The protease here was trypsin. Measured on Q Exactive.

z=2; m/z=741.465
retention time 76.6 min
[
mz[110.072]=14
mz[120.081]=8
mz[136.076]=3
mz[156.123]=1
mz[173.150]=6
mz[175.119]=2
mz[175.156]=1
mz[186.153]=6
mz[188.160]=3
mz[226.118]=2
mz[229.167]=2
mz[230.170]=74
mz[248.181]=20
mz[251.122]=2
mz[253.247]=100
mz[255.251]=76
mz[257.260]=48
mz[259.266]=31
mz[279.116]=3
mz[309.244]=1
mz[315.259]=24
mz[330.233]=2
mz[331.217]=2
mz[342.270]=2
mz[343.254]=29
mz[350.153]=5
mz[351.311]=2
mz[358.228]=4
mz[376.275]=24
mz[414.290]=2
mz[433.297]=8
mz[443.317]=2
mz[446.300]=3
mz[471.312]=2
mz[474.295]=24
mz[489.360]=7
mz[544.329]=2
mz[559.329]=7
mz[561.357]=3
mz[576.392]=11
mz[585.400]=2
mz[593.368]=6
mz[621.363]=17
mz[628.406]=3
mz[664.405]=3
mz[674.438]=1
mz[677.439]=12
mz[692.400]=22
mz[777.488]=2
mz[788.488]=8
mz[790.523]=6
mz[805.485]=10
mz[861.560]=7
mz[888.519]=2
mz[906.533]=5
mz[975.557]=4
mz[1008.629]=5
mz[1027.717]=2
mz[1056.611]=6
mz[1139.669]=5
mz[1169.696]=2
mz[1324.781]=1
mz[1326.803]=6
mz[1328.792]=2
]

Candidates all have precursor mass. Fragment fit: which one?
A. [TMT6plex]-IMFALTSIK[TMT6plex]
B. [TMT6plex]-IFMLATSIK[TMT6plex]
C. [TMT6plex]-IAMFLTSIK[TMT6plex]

Select A ([TMT6plex]-IMFALTSIK[TMT6plex]). Matching the b and y ions to the spectrum gives 14 for A, 10 for B and 11 for C.

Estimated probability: 0.99
Identified fragments: 230.170 = intact tag; 343.254 = b1; 376.275 = y1; 474.295 = b2; 315.259 = a1; 692.400 = b4; 621.363 = b3; 677.439 = y4; 576.392 = y3; 805.485 = b5; 120.081 = imm. F; 489.360 = y2; 861.560 = y6; 790.523 = y5; 593.368 = a3; 906.533 = b6; 1008.629 = y7; 1139.669 = y8; 350.153 = int MFA; 975.557 = b7-H2O; 446.300 = a2; 664.405 = a4; 777.488 = a5; 888.519 = b6-H2O